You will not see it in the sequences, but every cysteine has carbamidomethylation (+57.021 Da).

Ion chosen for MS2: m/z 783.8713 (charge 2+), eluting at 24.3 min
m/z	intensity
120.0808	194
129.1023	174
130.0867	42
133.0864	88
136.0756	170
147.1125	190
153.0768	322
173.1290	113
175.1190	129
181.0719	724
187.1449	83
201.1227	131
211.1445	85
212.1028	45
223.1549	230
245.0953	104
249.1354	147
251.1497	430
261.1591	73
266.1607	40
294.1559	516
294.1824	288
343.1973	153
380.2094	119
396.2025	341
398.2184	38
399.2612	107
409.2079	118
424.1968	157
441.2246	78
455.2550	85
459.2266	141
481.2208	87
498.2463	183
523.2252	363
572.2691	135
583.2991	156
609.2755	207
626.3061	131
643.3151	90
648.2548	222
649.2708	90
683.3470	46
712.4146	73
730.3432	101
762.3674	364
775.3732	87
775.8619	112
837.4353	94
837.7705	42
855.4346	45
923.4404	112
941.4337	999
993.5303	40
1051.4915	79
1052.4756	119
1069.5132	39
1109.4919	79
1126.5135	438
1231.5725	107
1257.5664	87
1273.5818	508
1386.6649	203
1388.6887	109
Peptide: [Carbamyl]-HLFGQPNSAYDFK [very high]
Elemental formula: C72H99N19O21; Theoretical neutral mass: 1565.7263 Da; Explained intensity: 53%; Bonds covered: 11 of 12; Protein: Structural maintenance of chromosomes protein 2 (SMC2, O95347); Location: 946-958
Interpreted peaks:
120.0808	194	immonium F
129.1023	174	y_1-H2O
130.0867	42	y_1-NH3
133.0864	88	?
136.0756	170	immonium Y
147.1125	190	y_1
153.0768	322	a_1
173.1290	113	?
175.1190	129	?
181.0719	724	b_1
187.1449	83	?
201.1227	131	?
211.1445	85	?
212.1028	45	PN internal
223.1549	230	?
245.0953	104	?
249.1354	147	?
251.1497	430	?
261.1591	73	LF internal
266.1607	40	a_2
294.1559	516	b_2
294.1824	288	y_2
343.1973	153	?
380.2094	119	?
396.2025	341	?
398.2184	38	?
399.2612	107	?
409.2079	118	y_3
424.1968	157	?
441.2246	78	b_3
455.2550	85	?
459.2266	141	?
481.2208	87	?
498.2463	183	b_4
523.2252	363	?
572.2691	135	y_4
583.2991	156	?
609.2755	207	b_5-NH3
626.3061	131	b_5
643.3151	90	y_5
648.2548	222	?
649.2708	90	?
683.3470	46	?
712.4146	73	?
730.3432	101	y_6
762.3674	364	?
775.3732	87	?
775.8619	112	?
837.4353	94	?
837.7705	42	?
855.4346	45	?
923.4404	112	y_8-H2O
941.4337	999	y_8
993.5303	40	?
1051.4915	79	y_9-H2O
1052.4756	119	y_9-NH3
1069.5132	39	y_9
1109.4919	79	y_10-NH3
1126.5135	438	y_10
1231.5725	107	?
1257.5664	87	?
1273.5818	508	?
1386.6649	203	y_12
1388.6887	109	?

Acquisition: The biological source of the sample is Homo sapiens. The sample: run type: fraction series; strain: HEK293; material: cells; fraction: 12. Protease: trypsin. The data were collected using HCD fragmentation.